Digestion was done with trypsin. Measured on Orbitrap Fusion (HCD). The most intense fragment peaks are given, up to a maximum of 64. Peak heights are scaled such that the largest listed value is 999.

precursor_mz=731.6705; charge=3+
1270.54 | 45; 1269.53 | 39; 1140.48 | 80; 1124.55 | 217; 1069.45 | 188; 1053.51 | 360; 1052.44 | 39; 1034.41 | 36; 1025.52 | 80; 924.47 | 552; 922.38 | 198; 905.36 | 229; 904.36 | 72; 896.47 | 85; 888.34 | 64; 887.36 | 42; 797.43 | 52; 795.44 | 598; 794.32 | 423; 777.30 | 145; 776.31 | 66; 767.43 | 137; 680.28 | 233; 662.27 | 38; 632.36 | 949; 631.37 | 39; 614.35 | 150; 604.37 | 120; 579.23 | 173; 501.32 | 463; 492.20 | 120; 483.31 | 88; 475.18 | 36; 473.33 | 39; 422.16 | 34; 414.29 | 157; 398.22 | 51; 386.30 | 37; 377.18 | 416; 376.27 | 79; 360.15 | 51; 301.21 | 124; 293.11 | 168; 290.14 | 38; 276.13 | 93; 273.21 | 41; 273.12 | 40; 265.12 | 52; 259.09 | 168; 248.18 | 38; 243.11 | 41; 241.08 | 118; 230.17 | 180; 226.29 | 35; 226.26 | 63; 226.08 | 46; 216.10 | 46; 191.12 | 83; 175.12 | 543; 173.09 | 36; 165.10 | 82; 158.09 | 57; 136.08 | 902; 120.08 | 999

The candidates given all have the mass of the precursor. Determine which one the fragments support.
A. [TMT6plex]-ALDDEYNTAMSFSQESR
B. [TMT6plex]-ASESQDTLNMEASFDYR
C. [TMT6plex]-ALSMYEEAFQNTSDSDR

[TMT6plex]-ALSMYEEAFQNTSDSDR, choice C.

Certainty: confident
Labelled peaks: immonium F (120.08), immonium Y (136.08), y1-NH3 (158.09), y1 (175.12), int. NT (216.10), whole tag (230.17), int. EE-H2O (241.08), int. QN (243.11), int. EE (259.09), int. YE-CO (265.12), y2-NH3 (273.12), a1 (273.21), int. FQ (276.13), y2 (290.14), int. YE (293.11), b1 (301.21), y3-NH3 (360.15), y3 (377.18), a2 (386.30), b2 (414.29), int. YEE (422.16), a3 (473.33), y4-NH3 (475.18), b3-H2O (483.31), y4 (492.20), b3 (501.32), y5 (579.23), a4 (604.37), b4-H2O (614.35), b4 (632.36), y6-H2O (662.27), y6 (680.28), y7-H2O (776.31), y7-NH3 (777.30), y7 (794.32), a6 (896.47), y8-NH3 (905.36), y8 (922.38), b6 (924.47), a7 (1025.52), b7 (1053.51), y9 (1069.45), b8 (1124.55), y10 (1140.48), y11 (1269.53), y11 13C (1270.54)